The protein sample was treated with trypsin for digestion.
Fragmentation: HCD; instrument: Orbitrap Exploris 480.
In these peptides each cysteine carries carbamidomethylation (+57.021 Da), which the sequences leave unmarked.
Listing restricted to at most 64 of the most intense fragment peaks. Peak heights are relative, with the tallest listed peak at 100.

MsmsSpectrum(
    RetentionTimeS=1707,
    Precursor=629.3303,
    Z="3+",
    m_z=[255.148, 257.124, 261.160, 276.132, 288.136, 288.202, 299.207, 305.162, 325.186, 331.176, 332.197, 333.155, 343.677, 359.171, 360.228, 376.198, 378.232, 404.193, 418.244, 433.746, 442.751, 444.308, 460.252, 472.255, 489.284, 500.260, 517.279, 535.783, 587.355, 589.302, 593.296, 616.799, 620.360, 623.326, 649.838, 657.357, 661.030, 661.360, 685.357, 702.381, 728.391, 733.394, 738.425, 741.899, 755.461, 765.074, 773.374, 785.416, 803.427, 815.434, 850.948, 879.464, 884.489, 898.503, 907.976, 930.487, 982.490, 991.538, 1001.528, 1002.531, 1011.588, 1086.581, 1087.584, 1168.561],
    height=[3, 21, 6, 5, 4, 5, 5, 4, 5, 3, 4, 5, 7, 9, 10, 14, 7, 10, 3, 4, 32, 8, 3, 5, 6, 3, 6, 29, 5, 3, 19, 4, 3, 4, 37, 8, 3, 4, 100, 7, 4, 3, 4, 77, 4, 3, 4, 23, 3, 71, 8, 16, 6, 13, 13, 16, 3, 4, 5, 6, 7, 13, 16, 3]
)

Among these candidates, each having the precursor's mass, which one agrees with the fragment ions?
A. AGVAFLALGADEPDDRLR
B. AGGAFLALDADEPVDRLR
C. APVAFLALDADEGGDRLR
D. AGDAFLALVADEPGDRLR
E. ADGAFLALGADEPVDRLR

Answer: B, AGGAFLALDADEPVDRLR.

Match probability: 99%
Explained peaks: 288.202 [y2], 444.308 [y3], 755.461 [y6], 378.232 [y6++], 884.489 [y7], 442.751 [y7++], 500.260 [y8++], 535.783 [y9++], 593.296 [y10++], 649.838 [y11++], 685.357 [y12++], 741.899 [y13++], 815.434 [y14++], 850.948 [y15++], 879.464 [y16++], 907.976 [y17++], 257.124 [b4], 404.193 [b5], 517.279 [b6], 738.425 [y6-NH3], 433.746 [y7-H2O++], 982.490 [y8-NH3], 1168.561 [y10-NH3], 733.394 [y13-NH3++], 376.198 [a5], 489.284 [a6], 623.326 [parent-H2O+++], 261.160 [int FL], 276.132 [int GAF], 332.197 [int AFL], 333.155 [int GGAF]
Looks chimeric with: AVGVDLDGELLR, 2+, precursor 628.85. Ions: 587.355 [y5], 702.381 [y6], 930.487 [y8], 1086.581 [y10]